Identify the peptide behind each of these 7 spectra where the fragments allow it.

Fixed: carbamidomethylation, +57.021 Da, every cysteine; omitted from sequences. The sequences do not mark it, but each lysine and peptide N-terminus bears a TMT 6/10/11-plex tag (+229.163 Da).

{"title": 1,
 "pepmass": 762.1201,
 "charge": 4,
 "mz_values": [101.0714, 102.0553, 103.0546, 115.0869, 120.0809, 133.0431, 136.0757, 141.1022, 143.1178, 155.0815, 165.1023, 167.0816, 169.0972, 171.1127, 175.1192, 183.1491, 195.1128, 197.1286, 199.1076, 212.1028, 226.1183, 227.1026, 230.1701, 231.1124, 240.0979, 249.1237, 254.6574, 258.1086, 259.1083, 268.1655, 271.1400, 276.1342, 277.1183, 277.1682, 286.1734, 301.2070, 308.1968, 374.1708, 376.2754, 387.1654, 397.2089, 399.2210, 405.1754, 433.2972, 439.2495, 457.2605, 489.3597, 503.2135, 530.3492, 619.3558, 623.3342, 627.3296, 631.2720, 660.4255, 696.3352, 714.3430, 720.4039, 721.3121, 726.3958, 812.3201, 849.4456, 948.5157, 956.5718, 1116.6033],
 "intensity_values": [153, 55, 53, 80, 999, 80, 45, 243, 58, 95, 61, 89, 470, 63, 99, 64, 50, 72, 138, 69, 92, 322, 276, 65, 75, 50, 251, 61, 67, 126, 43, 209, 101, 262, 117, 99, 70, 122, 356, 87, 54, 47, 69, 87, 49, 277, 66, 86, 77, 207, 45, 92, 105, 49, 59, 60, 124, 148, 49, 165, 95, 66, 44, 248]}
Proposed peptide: unassigned

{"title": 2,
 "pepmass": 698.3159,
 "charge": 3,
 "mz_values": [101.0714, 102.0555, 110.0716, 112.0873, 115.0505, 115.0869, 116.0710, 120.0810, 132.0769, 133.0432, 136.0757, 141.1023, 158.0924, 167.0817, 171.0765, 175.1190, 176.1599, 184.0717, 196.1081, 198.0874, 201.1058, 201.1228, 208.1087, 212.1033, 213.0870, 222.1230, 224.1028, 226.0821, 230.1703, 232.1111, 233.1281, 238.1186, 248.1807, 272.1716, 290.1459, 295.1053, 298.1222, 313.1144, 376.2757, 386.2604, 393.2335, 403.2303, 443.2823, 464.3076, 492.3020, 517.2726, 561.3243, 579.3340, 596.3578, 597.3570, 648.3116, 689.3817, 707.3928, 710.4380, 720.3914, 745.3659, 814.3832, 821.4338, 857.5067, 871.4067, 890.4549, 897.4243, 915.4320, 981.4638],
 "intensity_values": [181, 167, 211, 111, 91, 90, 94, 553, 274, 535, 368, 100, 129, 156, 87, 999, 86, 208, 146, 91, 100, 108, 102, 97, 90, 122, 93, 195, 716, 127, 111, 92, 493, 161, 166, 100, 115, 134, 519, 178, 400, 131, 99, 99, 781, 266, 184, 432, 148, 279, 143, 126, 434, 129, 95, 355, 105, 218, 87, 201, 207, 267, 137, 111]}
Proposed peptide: YVSQNCVTS(ph)PMNIDR (confidence 0.95)
Peak assignments:
- 175.12: y1
- 290.15: y2
- 403.23: y3
- 517.27: y4
- 648.31: y5
- 745.37: y6
- 393.23: b1
- 492.30: b2
- 579.33: b3
- 707.39: b4
- 821.43: b5
- 981.46: b6
- 158.09: y1-17
- 814.38: y7-98
- 915.43: y8-98
- 561.32: b3-18
- 689.38: b4-18
- 464.31: a2
- 201.12: internal VT
- 101.07: imm Q
- 112.09: imm R-17
- 133.04: imm C(cam)
- 136.08: imm Y
- 230.17: cleaved tag

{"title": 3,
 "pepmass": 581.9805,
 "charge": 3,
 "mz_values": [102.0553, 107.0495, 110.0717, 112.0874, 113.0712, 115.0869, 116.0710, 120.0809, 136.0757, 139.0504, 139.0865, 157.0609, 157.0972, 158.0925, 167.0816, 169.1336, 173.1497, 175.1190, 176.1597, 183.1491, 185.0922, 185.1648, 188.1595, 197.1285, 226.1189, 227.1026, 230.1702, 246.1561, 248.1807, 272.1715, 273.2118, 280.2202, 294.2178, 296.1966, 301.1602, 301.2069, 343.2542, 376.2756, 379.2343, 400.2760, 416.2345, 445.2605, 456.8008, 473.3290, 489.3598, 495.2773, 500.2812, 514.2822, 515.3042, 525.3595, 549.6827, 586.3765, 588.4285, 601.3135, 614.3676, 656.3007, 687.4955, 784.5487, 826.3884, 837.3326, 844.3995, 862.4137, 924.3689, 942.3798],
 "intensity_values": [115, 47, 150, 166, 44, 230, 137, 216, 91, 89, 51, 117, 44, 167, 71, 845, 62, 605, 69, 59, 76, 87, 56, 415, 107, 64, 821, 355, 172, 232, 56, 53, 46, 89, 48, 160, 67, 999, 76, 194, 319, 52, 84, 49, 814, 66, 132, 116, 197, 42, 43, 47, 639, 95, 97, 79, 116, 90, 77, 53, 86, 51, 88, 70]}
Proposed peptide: TNS(ph)SSSSPVVLK (confidence 0.65) or TNSS(ph)SSSPVVLK (confidence 0.20) or TNSSSSS(ph)PVVLK (confidence 0.05)
Positional isomers that this scan does not fully resolve.
Peak assignments under the best match:
- 376.28: y1
- 489.36: y2
- 588.43: y3
- 687.50: y4
- 784.55: y5
- 445.26: b2
- 514.28: b3-98
- 601.31: b4-98
- 862.41: b7-98
- 942.38: b7-18
- 296.20: internal PVV
- 230.17: cleaved tag

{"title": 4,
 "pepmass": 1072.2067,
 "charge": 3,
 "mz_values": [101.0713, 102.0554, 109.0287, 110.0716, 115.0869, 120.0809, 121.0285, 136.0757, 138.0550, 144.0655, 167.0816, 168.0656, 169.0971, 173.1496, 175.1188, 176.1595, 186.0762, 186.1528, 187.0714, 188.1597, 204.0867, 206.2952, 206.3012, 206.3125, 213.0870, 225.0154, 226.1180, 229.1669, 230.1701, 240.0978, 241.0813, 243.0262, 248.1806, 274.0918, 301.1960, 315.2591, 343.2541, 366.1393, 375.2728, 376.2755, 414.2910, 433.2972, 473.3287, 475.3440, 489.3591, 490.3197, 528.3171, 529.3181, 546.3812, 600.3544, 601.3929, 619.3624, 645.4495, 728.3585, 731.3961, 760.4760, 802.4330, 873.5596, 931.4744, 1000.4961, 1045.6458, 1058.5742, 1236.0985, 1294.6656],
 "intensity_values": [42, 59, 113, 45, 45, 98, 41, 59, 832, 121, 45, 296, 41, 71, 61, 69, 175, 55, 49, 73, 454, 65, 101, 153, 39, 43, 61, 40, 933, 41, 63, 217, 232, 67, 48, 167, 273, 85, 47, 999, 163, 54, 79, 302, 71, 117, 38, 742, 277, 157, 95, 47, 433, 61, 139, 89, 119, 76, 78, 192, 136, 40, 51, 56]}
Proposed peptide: unknown

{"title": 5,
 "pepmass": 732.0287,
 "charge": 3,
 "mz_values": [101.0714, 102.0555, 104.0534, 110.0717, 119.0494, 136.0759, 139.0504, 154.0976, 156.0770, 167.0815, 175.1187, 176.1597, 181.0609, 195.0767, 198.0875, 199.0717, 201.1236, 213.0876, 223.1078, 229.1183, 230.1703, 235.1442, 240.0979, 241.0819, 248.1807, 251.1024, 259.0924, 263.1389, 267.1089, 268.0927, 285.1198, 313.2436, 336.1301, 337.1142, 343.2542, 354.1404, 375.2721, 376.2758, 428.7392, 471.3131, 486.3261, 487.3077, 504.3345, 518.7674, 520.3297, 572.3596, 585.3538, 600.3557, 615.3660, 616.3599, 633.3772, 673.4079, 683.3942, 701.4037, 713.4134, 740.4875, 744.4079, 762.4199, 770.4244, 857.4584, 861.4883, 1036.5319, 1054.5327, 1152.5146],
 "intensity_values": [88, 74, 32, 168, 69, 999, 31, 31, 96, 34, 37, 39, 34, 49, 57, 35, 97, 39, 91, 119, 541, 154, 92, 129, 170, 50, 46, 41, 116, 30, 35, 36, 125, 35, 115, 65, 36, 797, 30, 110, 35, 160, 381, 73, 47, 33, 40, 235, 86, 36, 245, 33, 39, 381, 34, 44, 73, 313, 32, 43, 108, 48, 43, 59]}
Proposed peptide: LQETSS(ph)QSYVEEQK (confidence 0.50) or LQETS(ph)SQSYVEEQK (confidence 0.30) or LQETSSQS(ph)YVEEQK (confidence 0.10)
Positional isomers that this scan does not fully resolve.
Peak assignments under the best match:
- 376.28: y1
- 504.33: y2
- 633.38: y3
- 762.42: y4
- 861.49: y5
- 343.25: b1
- 471.31: b2
- 600.36: b3
- 701.40: b4
- 486.33: y2-18
- 487.31: y2-17
- 615.37: y3-18
- 744.41: y4-18
- 683.39: b4-18
- 770.42: b5-18
- 857.46: b6-98
- 1152.51: b8-18
- 572.36: a3
- 673.41: a4
- 201.12: internal VE-28
- 223.11: internal SY-28
- 229.12: internal VE
- 235.14: internal YV-28
- 241.08: internal EE-18
- 251.10: internal SY
- 259.09: internal EE
- 263.14: internal YV
- 101.07: imm Q
- 102.06: imm E
- 136.08: imm Y
- 230.17: cleaved tag
- 616.36: y3-18 13C

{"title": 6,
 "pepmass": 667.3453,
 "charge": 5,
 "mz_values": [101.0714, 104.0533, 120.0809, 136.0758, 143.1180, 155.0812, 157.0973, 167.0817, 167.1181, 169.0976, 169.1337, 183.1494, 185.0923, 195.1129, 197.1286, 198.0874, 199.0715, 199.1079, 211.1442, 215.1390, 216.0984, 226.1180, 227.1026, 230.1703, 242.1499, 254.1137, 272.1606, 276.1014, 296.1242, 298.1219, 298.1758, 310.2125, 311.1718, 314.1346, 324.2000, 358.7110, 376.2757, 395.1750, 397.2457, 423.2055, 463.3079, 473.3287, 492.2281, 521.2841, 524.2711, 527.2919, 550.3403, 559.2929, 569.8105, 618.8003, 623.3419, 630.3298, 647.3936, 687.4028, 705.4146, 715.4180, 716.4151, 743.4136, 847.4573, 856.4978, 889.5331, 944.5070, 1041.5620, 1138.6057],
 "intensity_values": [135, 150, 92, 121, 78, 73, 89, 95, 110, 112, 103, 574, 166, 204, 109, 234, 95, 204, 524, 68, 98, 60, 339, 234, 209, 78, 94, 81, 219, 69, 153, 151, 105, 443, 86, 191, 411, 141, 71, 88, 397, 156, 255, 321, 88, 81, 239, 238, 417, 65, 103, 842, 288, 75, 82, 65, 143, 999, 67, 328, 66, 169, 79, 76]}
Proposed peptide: EAEALLQSMGLTPESPIVPPPMS(ph)PSSK isolated at M+1 (confidence 0.99)
Peak assignments:
- 376.28: y1
- 463.31: y2
- 550.34: y3
- 647.39: y4
- 324.20: y4^2
- 618.80: y9^2
- 559.29: b3
- 630.33: b4
- 743.41: b5
- 856.50: b6
- 716.42: y5-98
- 358.71: y5-98^2
- 847.46: y6-98
- 944.51: y7-98
- 1041.56: y8-98
- 521.28: y8-98^2
- 1138.61: y9-98
- 569.81: y9-98^2
- 715.42: a5
- 157.10: internal SP-28
- 167.08: internal SP-18
- 167.12: internal PP-28
- 169.13: internal VP-28
- 183.15: internal PI-28
- 185.09: internal SP
- 195.11: internal PP
- 197.13: internal VP
- 198.09: internal QS-18
- 199.11: internal TP
- 211.14: internal PI
- 215.14: internal LT
- 216.10: internal QS
- 227.10: internal PE
- 242.15: internal LQ
- 272.16: internal GLT
- 276.10: internal SMG
- 296.12: internal PES-18
- 298.18: internal SPI
- 310.21: internal PIV
- 314.13: internal PES
- 397.25: internal SPIV
- 423.21: internal PPPM
- 524.27: internal PESPI
- 623.34: internal PESPIV
- 101.07: imm Q
- 104.05: imm M
- 230.17: cleaved tag

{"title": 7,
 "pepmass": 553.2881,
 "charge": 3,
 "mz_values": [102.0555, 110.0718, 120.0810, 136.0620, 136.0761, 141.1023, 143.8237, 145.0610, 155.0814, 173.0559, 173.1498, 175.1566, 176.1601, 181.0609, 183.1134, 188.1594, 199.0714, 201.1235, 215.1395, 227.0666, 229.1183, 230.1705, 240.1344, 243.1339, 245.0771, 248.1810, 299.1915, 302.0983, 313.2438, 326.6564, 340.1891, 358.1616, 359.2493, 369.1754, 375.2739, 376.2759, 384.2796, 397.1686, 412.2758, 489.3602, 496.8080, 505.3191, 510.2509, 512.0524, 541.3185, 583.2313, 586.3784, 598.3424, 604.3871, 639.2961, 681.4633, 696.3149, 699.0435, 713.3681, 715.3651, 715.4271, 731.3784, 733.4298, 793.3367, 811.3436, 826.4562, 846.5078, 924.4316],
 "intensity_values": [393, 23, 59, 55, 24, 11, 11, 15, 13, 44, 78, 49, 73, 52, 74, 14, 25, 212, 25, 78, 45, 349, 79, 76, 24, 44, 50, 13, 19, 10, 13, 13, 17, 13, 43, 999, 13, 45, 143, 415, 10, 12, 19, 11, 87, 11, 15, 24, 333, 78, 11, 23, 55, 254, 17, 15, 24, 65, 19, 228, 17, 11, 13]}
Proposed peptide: S(ph)LEGDLEDLK isolated at M+1 (confidence 0.99)
Peak assignments:
- 376.28: y1
- 489.36: y2
- 604.39: y3
- 733.43: y4
- 846.51: y5
- 340.19: y7^3
- 397.17: b1
- 510.25: b2
- 639.30: b3
- 696.31: b4
- 811.34: b5
- 924.43: b6
- 359.25: y1-17
- 586.38: y3-18
- 715.43: y4-18
- 412.28: b2-98
- 541.32: b3-98
- 598.34: b4-98
- 713.37: b5-98
- 793.34: b5-18
- 826.46: b6-98
- 369.18: a1
- 145.06: internal GD-28
- 173.06: internal GD
- 201.12: internal DL-28
- 215.14: internal LE-28
- 227.07: internal ED-18
- 229.12: internal DL
- 243.13: internal LE
- 245.08: internal ED
- 302.10: internal EGD
- 358.16: internal DLE
- 102.06: imm E
- 230.17: cleaved tag

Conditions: This one is from Homo sapiens. Spectra were acquired on Q Exactive.